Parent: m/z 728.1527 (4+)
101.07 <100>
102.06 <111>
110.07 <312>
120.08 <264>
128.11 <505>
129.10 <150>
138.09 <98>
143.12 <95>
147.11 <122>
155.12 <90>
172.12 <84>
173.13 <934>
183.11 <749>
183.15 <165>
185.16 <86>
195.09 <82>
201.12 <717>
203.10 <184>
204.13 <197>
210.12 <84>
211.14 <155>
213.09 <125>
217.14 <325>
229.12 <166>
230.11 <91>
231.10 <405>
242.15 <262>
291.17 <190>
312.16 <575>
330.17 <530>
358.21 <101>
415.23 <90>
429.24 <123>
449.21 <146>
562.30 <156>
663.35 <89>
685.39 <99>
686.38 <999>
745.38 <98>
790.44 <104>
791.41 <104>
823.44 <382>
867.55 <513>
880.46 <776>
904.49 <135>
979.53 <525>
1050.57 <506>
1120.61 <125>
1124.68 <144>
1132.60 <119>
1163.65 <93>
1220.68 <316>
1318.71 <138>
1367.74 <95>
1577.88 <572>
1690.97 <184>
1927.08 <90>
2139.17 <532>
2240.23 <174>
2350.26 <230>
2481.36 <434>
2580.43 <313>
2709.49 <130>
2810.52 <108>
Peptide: VTEVLQTPDHVLPLFGLAVGHPANLSGK
Est. probability: 0.99
Modified residues: none
Error: +0.2 ppm
Intensity explained: 83%
From protein: FMN reductase (NADPH) (nfrA1, P39605)
Protein positions: 145-172
Residues whose order the peaks leave open: L5-Q6, P8-D9, H10-V11, P13-L14, P22-L25
Explained peaks:
686.38 y7+
173.13 a2+
880.46 y9+
183.11 b2-H2O+
201.12 b2+
312.16 b3-H2O+
1577.88 y16+
2139.17 y21+
330.17 b3+
979.53 y10+
1050.57 y11+
2481.36 y24+
231.10 internal TE
823.44 y8+
1220.68 y13+
2580.43 y25+
110.07 imm. H
120.08 imm. F
242.15 internal LQ
2350.26 y23-H2O+
204.13 y2+
291.17 y3+
203.10 internal TE-CO
1690.97 y17+
2240.23 y22+
229.12 internal EV
183.15 internal LP-CO
562.30 internal PDHVL
211.14 internal LP
129.10 y1-H2O+
449.21 internal PDHV
2709.49 y26+
1120.61 y22++
213.09 internal PD
429.24 b4+
147.11 y1+
102.06 imm. E
2810.52 y27+
358.21 internal PLF
101.07 imm. Q
1367.74 y14+
1163.65 y12+
230.11 internal QT
415.23 internal PLFG
1927.08 y19+
195.09 internal GH

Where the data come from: organism=Bacillus subtilis subsp. subtilis str. 168. Conditions of this sample: strain: 168. Peptides were produced with trypsin as the protease. For these measurements the instrument was Q Exactive.